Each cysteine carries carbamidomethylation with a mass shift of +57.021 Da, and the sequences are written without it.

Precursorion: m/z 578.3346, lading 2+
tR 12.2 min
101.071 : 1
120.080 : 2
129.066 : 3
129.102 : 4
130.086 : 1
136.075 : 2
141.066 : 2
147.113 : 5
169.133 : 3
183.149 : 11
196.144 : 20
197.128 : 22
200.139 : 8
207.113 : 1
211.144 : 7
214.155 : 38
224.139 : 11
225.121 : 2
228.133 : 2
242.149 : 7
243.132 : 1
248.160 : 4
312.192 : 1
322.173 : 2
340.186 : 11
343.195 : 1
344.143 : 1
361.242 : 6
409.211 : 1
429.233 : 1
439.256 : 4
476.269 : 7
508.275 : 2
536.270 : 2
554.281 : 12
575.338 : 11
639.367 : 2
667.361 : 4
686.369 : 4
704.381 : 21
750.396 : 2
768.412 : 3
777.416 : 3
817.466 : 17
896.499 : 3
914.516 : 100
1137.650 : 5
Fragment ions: 147.11: y1+ +K; 248.16: y2+ +T; 361.24: y3+ +L; 476.27: y4+ +D; 575.34: y5+ +V; 704.38: y6+ +E; 817.47: y7+ +L; 914.52: y8+ +P; 242.15: b2+ +QL; 129.10: y1-H2O+; 130.09: y1-NH3+; 686.37: y6-H2O+; 896.50: y8-H2O+; 224.14: b2-H2O+; 225.12: b2-NH3+; 322.17: b3-NH3+; 777.42: b7-H2O+; 101.07: a1+; 214.16: a2+; 183.15: internal-LP-CO; 211.14: internal-LP; 243.13: internal-LE; 340.19: internal-PLE; 344.14: internal-EVD; 429.23: internal-VDLT; 439.26: internal-PLEV; 554.28: internal-PLEVD; 667.36: internal-PLEVDL
Peptide matches:
1) QLPLEVDLTK 0.99
Monoisotopic mass: 1154.6547 Da | Error: -0.0 ppm | Bonds covered: 8 of 9 | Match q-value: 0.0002 | Stretches of unproven order: Q1-L2

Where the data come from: Digest: trypsin. The data come from Orbitrap Fusion Lumos.